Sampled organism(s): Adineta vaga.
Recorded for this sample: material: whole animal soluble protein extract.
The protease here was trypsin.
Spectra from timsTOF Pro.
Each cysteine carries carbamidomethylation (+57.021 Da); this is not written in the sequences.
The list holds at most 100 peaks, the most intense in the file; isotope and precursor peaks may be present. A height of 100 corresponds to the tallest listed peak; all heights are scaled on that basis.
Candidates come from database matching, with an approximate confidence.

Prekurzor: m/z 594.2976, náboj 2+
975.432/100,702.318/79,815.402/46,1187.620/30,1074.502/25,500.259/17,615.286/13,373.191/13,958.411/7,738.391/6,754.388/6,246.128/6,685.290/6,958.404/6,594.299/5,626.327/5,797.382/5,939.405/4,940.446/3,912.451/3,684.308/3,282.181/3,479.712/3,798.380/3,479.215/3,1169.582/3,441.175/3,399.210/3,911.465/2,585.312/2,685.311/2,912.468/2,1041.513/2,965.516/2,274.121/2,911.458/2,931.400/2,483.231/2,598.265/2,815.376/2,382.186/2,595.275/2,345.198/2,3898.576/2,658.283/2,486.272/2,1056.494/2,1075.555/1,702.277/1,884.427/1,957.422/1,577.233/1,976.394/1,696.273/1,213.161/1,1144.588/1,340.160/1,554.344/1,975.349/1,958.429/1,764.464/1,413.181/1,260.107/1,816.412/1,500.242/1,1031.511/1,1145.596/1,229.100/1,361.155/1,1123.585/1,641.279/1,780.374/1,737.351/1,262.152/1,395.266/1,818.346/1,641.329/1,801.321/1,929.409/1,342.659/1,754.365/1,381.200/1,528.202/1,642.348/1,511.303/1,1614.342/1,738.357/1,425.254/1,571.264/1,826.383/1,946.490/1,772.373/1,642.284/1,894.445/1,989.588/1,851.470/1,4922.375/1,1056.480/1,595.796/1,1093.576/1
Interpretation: IVCISDTHSR
Confidence in the match: 0.99
Not ruled out: none
Modified residues: only the fixed ones
Precursor error: +3.5 ppm
Matched intensity: 71%
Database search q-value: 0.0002
Observed mass: 1186.581 Da
Annotated peaks: 262.152 is y2; 399.210 is y3; 500.259 is y4; 615.286 is y5; 702.318 is y6; 815.402 is y7; 975.432 is y8; 1074.502 is y9; 213.161 is b2; 373.191 is b3; 486.272 is b4; 381.200 is y3-H2O; 382.186 is y3-NH3; 483.231 is y4-NH3; 598.265 is y5-NH3; 684.308 is y6-H2O; 685.290 is y6-NH3; 342.659 is y6-H2O²⁺; 957.422 is y8-H2O; 958.404 is y8-NH3; 479.215 is y8-H2O²⁺; 1056.494 is y9-H2O; 345.198 is a3; 594.299 is parent²⁺; 246.128 is internal CI-CO; 260.107 is internal VC; 274.121 is internal CI; 361.155 is internal CIS; 441.175 is internal SDTH; 479.712 is y8-H2O²⁺+i; 685.311 is y6-H2O+i; 816.412 is y7+i; 958.429 is y8-H2O+i